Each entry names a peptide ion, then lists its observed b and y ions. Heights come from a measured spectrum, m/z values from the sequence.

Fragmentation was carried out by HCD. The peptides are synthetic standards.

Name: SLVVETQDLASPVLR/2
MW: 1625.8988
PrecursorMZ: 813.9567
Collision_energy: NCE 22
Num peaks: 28
175.119 13 y(1)
201.123 27 b(2)
288.203 12 y(2)
300.192 62 b(3)
399.260 32 b(4)
484.324 91 y(4)
528.303 27 b(5)
550.309 5 y(10)(2+)
571.356 100 y(5)
614.830 4 y(11)(2+)
629.350 14 b(6)
642.393 60 y(6)
664.364 31 y(12)(2+)
713.899 23 y(13)(2+)
755.477 22 y(7)
757.409 12 b(7)
870.504 49 y(8)
872.436 15 b(8)
985.520 20 b(9)
998.563 38 y(9)
1056.557 33 b(10)
1099.611 70 y(10)
1143.589 29 b(11)
1228.653 68 y(11)
1327.722 40 y(12)
1339.710 4 b(13)
1426.790 5 y(13)
1452.794 5 b(14)

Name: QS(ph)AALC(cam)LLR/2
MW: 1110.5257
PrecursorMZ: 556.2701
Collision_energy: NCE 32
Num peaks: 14
175.119 20 y(1)
281.163 3 y(4)(2+)
288.203 18 y(2)
296.064 3 b(2)
337.705 9 y(5)(2+)
367.101 2 b(3)
373.223 2 y(6)(2+)
401.287 31 y(3)
438.138 3 b(4)
561.318 100 y(4)
674.402 69 y(5)
745.439 34 y(6)
816.476 23 y(7)
983.474 3 y(8)

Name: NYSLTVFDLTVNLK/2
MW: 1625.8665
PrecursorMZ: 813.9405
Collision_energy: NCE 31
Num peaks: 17
147.113 6 y(1)
260.197 7 y(2)
278.114 89 b(2)
365.146 28 b(3)
374.240 35 y(3)
473.308 19 y(4)
478.230 3 b(4)
574.356 26 y(5)
579.277 6 b(5)
678.346 3 b(6)
687.440 27 y(6)
802.467 30 y(7)
949.535 100 y(8)
1048.604 47 y(9)
1149.651 74 y(10)
1262.735 27 y(11)
1349.767 51 y(12)

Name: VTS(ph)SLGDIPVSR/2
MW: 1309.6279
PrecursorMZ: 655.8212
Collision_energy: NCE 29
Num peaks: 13
175.119 5 y(1)
201.123 17 b(2)
262.151 7 y(2)
368.122 5 b(3)
458.272 78 y(4)
571.356 42 y(5)
606.287 7 y(11)(2+)
686.383 19 y(6)
740.286 3 b(7)
743.405 100 y(7)
856.489 20 y(8)
943.521 15 y(9)
1110.519 13 y(10)

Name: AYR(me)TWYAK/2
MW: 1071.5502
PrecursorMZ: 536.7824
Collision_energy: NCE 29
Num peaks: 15
147.113 61 y(1)
218.150 52 y(2)
235.108 6 b(2)
346.679 4 b(5)(2+)
381.213 12 y(3)
405.224 8 b(3)
428.211 9 b(6)(2+)
463.730 2 b(7)(2+)
501.264 2 y(7)(2+)
506.272 8 b(4)
567.293 2 y(4)
668.340 7 y(5)
692.352 41 b(5)
855.415 94 b(6)
926.452 100 b(7)

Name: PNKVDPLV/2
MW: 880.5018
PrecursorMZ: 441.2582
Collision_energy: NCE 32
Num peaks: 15
118.086 53 y(1)
212.103 34 b(2)
231.170 17 y(2)
277.650 23 b(5)(2+)
326.177 88 b(6)(2+)
328.223 28 y(3)
340.198 26 b(3)
382.719 52 b(7)(2+)
439.266 37 b(4)
443.250 9 y(4)
554.293 100 b(5)
651.346 35 b(6)
670.413 10 y(6)
764.430 29 b(7)
784.456 26 y(7)

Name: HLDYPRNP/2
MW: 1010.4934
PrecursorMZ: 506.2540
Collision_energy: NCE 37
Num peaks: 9
116.071 3 y(1)
251.150 35 b(2)
366.177 8 b(3)
386.215 3 y(3)
483.267 24 y(4)
529.241 6 b(4)
646.331 100 y(5)
761.358 51 y(6)
874.442 36 y(7)

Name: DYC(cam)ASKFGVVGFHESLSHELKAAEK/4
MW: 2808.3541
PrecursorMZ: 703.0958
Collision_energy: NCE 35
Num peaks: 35
147.113 100 y(1)
276.155 23 y(2)
279.098 45 b(2)
347.193 38 y(3)
418.230 76 y(4)
439.128 49 b(3)
463.259 18 y(8)(2+)
493.591 39 y(13)(3+)
506.775 15 y(9)(2+)
510.165 12 b(4)
546.325 46 y(5)
561.621 22 y(15)(3+)
594.644 17 y(16)(3+)
597.197 10 b(5)
606.833 10 y(11)(2+)
659.409 50 y(6)
671.354 27 y(12)(2+)
738.395 11 y(20)(3+)
739.884 50 y(13)(2+)
767.406 19 y(21)(3+)
788.451 38 y(7)
813.418 24 y(14)(2+)
841.928 71 y(15)(2+)
844.429 29 y(23)(3+)
888.423 13 b(24)(3+)
891.463 43 y(16)(2+)
899.417 11 b(16)(2+)
925.510 14 y(8)
929.382 28 b(8)
969.508 39 y(18)(2+)
1012.542 19 y(9)
1028.451 21 b(9)
1043.042 30 y(19)(2+)
1212.658 16 y(11)
1341.701 10 y(12)

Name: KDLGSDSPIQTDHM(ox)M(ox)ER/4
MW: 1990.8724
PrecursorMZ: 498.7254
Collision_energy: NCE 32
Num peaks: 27
175.119 20 y(1)
244.129 15 b(2)
304.162 7 y(2)
308.650 5 b(6)(2+)
352.167 7 b(7)(2+)
357.213 16 b(3)
368.149 10 y(5)(2+)
400.693 5 b(8)(2+)
414.235 13 b(4)
425.663 6 y(6)(2+)
430.525 52 y(10)(3+)
451.197 6 y(3)
459.536 5 y(11)(3+)
476.187 23 y(7)(2+)
501.267 21 b(5)
521.264 2 b(10)(2+)
540.216 52 y(8)(2+)
596.758 46 y(9)(2+)
616.294 100 b(6)
645.284 76 y(10)(2+)
688.800 9 y(11)(2+)
697.831 4 b(13)(2+)
703.326 80 b(7)
735.291 11 y(5)
850.318 4 y(6)
951.366 17 y(7)
1079.424 6 y(8)

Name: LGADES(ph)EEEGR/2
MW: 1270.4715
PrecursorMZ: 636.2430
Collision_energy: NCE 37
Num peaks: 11
171.113 100 b(2)
175.119 22 y(1)
232.140 61 y(2)
242.150 17 b(3)
357.177 13 b(4)
361.183 43 y(3)
490.226 54 y(4)
619.268 39 y(5)
786.267 10 y(6)
1030.336 7 y(8)
1158.395 9 y(10)

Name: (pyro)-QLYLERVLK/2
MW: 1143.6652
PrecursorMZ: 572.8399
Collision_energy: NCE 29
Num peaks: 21
147.113 81 y(1)
225.123 5 b(2)
260.197 36 y(2)
322.708 1 y(5)(2+)
359.265 8 y(3)
379.250 37 y(6)(2+)
388.187 48 b(3)
393.711 25 b(6)(2+)
443.245 3 b(7)(2+)
460.782 62 y(7)(2+)
499.787 2 b(8)(2+)
501.271 18 b(4)
515.366 49 y(4)
517.324 5 y(8)(2+)
630.313 5 b(5)
644.409 80 y(5)
757.493 52 y(6)
786.414 38 b(6)
885.483 74 b(7)
920.556 13 y(7)
998.567 100 b(8)

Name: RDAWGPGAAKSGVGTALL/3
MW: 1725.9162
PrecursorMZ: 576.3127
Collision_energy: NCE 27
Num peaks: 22
132.102 44 y(1)
245.186 34 y(2)
272.135 4 b(2)
343.172 7 b(3)
370.677 5 b(7)(2+)
406.196 5 b(8)(2+)
441.714 2 b(9)(2+)
529.252 33 b(4)
549.278 2 b(11)(2+)
577.789 4 b(12)(2+)
586.273 39 b(5)
627.323 6 b(13)(2+)
655.834 8 b(14)(2+)
706.357 25 b(15)(2+)
740.347 10 b(7)
741.876 100 b(16)(2+)
798.418 26 b(17)(2+)
811.385 25 b(8)
882.422 27 b(9)
916.546 3 y(10)
1010.517 6 b(10)
1253.639 2 b(13)